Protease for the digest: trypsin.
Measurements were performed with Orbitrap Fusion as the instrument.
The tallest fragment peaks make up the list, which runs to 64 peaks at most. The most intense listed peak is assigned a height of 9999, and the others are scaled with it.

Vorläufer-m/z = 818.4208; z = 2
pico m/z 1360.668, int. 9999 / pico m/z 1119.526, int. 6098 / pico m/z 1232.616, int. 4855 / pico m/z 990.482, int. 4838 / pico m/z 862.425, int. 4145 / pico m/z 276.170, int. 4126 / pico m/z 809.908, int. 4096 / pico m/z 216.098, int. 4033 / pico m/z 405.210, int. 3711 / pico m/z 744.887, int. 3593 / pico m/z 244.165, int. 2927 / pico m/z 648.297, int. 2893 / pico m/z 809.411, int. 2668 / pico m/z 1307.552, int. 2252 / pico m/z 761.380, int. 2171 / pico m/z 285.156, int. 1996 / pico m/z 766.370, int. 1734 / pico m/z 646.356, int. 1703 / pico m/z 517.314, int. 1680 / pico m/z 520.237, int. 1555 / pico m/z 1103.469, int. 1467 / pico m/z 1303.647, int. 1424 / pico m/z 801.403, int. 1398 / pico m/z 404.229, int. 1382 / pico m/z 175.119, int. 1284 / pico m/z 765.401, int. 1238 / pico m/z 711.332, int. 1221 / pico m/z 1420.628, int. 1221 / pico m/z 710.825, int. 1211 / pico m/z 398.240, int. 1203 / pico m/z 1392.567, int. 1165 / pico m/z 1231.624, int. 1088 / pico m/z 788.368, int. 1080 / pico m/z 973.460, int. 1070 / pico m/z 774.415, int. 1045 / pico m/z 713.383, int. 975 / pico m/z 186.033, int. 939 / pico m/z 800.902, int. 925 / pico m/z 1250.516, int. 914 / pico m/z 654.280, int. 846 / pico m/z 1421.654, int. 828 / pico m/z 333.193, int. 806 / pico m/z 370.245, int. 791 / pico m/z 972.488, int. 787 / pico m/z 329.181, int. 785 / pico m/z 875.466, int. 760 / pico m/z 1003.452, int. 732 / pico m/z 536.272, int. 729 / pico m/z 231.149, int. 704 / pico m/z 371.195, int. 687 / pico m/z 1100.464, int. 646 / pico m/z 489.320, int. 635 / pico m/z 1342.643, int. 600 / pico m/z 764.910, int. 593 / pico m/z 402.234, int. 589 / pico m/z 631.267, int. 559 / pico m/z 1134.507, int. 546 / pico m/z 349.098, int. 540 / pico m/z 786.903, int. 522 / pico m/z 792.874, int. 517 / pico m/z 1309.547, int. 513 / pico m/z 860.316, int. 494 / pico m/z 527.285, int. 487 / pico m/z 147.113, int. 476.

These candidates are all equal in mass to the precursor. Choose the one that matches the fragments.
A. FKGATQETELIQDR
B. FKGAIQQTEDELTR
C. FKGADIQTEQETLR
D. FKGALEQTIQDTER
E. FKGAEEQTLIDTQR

Best fit: D

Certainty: 0.99
What each peak is: 1360.668 is y12, 1119.526 is y9, 1232.616 is y10, 990.482 is y8, 862.425 is y7, 276.170 is b2, 809.908 is prec-NH3 2+, 405.210 is y3, 744.887 is y13 2+, 648.297 is y5, 809.411 is prec-H2O 2+, 761.380 is y6, 646.356 is b6, 517.314 is b5, 520.237 is y4, 1303.647 is y11, 404.229 is b4, 175.119 is y1, 1231.624 is b11, 973.460 is y8-NH3, 774.415 is b7, 333.193 is b3, 370.245 is internal KGAL, 875.466 is b8, 371.195 is internal LEQ, 489.320 is a5, 631.267 is y5-NH3